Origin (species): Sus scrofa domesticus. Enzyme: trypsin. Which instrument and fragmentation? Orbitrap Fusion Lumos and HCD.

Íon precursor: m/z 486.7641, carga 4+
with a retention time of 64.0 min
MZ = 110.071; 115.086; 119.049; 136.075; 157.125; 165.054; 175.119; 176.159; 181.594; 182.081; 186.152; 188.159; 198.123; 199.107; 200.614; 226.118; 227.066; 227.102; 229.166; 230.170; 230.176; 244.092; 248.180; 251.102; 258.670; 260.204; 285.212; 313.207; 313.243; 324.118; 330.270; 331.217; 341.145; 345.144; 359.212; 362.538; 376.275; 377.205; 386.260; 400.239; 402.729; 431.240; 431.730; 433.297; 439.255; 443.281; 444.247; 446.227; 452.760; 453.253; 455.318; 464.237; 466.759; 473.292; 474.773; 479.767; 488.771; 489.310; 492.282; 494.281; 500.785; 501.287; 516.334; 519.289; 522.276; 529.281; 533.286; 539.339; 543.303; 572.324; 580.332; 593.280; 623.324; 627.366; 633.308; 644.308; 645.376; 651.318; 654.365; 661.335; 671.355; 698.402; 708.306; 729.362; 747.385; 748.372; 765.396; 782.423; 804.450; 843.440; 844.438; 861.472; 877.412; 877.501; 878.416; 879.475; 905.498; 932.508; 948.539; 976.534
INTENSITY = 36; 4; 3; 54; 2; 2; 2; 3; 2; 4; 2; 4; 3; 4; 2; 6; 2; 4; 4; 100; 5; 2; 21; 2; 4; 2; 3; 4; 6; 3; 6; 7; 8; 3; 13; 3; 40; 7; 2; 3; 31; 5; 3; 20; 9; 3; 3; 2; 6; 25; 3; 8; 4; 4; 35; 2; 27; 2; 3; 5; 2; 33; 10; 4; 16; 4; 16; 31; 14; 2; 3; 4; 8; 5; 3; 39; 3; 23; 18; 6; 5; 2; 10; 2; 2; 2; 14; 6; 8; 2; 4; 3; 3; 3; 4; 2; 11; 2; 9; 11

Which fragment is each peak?
y1 at 376.28 | y2 at 539.34 | y3 at 654.37 | y4 at 782.42 | y5 at 879.48 | b1 at 377.21 | b2 at 464.24 | b3 at 593.28 | b4 at 708.31 | b5++ at 533.29 | y4-NH3 at 765.40 | y5-H2O at 861.47 | y5-H2O++ at 431.24 | y5-NH3++ at 431.73 | b2-CH4SO at 400.24 | b2-H2O at 446.23 | b3-CH4SO at 529.28 | b4-CH4SO at 644.31 | internal PQD at 341.15 | internal DK[TMT6plex]PQ at 698.40 | imm(Y) at 136.08 | intact tag at 230.17

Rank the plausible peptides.
  [TMT6plex]-M[Oxidation]SEDK[TMT6plex]PQDYK[TMT6plex]	0.99
Likely also present: [TMT6plex]-EYEPEM[Oxidation]GK[TMT6plex] (3+, m/z 486.25): y2 at 433.30 | b2 at 522.28 | y3 at 580.33 | b3 at 651.32 | b4 at 748.37 | b5 at 877.41